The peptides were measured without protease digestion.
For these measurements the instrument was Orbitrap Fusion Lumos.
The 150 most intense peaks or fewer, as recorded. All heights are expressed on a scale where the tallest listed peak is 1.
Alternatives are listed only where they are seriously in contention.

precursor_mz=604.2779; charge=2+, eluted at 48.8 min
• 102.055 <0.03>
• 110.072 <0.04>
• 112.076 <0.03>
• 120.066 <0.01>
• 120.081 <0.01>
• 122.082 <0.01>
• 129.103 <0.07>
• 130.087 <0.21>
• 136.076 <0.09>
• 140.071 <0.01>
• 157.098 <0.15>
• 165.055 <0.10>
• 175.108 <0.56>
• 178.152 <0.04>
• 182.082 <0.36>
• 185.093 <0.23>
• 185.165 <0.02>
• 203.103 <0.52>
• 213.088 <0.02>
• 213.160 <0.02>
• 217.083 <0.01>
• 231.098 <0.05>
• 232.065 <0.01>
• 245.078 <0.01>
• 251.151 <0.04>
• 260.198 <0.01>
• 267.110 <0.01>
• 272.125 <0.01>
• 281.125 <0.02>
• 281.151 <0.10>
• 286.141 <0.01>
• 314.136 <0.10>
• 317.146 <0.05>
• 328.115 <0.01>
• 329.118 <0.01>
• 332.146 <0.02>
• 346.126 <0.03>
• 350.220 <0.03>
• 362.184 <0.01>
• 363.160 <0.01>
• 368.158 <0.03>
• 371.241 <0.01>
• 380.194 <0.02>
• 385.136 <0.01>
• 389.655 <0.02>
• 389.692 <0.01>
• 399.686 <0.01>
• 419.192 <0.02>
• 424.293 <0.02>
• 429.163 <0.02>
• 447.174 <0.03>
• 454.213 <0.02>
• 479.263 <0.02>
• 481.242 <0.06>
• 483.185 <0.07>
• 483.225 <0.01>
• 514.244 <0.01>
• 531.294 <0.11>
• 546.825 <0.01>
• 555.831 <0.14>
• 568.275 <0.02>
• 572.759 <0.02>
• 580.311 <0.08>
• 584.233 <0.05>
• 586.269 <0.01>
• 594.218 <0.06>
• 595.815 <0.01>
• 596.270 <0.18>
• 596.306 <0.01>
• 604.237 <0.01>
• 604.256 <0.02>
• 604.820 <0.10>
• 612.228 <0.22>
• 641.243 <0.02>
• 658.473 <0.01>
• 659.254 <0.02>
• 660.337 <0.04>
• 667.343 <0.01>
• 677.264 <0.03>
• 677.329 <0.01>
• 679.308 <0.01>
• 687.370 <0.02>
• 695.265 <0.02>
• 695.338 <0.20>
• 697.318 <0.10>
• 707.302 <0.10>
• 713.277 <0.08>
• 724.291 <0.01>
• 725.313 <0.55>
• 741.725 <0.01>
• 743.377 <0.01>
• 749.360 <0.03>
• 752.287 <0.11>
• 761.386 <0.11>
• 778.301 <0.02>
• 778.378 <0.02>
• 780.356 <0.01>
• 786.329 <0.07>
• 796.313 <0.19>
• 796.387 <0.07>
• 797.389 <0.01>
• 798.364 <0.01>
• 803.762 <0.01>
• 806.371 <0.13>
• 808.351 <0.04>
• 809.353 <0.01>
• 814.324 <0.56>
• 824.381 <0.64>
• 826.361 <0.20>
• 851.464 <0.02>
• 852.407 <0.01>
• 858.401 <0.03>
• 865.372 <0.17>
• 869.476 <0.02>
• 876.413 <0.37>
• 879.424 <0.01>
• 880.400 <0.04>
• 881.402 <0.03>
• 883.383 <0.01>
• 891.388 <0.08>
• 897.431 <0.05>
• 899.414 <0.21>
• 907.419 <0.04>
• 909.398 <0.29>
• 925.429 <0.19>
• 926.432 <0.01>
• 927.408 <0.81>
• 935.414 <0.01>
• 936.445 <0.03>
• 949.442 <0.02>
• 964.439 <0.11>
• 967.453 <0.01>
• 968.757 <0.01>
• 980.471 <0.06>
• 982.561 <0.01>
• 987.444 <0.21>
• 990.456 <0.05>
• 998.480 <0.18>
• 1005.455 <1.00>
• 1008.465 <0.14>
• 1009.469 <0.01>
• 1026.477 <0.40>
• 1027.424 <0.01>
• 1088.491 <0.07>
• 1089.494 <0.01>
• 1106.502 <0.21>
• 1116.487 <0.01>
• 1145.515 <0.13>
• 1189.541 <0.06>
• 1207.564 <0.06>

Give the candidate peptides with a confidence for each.
* TTEDTEHLVY (high)

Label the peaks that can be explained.
1005.46 [y8+], 927.41 [b8+], 175.11 [a2+], 814.32 [b7+], 203.10 [b2+], 1026.48 [b9+], 876.41 [y7+], 182.08 [y1+], 909.40 [b8-H2O+], 185.09 [b2-H2O+], 987.44 [y8-H2O+], 899.41 [a8+], 1106.50 [y9+], 796.31 [b7-H2O+], 998.48 [a9+], 1008.47 [b9-H2O+], 761.39 [y6+], 531.29 [y4+], 281.15 [y2+], 314.14 [b3-H2O+], 136.08 [immonium Y], 483.19 [internal DTEH], 786.33 [a7+], 1088.49 [y9-H2O+], 481.24 [internal TEHL], 231.10 [internal TE], 660.34 [y5+], 110.07 [immonium H], 251.15 [internal HL], 447.17 [b4+], 858.40 [y7-H2O+], 350.22 [internal HLV], 102.06 [immonium E], 368.16 [internal TEH], 677.26 [b6+], 346.13 [internal TED], 659.25 [b6-H2O+], 380.19 [internal EHL], 213.16 [internal LV], 479.26 [internal EHLV], 185.17 [internal LV-CO], 429.16 [b4-H2O+], 332.15 [b3+], 213.09 [internal TE-H2O], 217.08 [internal DT], 328.12 [internal TED-H2O], 245.08 [internal ED], 1089.49 [y9-H2O+ M+1], 267.11 [internal EH], 362.18 [internal EHL-H2O], 743.38 [y6-H2O+], 1009.47 [b9-H2O+ M+1]

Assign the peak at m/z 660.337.
Ion: y5+. m/z: 660.337. Corresponds to the last 5 residues (EHLVY), charge 1+.

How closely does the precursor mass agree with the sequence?
Using the theoretical m/z of 604.2775, one obtains an error of +0.7 ppm.

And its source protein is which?
Kunitz-type protease inhibitor 1 (SPINT1, O43278), residues 513 to 522.

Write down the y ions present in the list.
y1, y2, y4, y5, y6, y7, y8 and y9.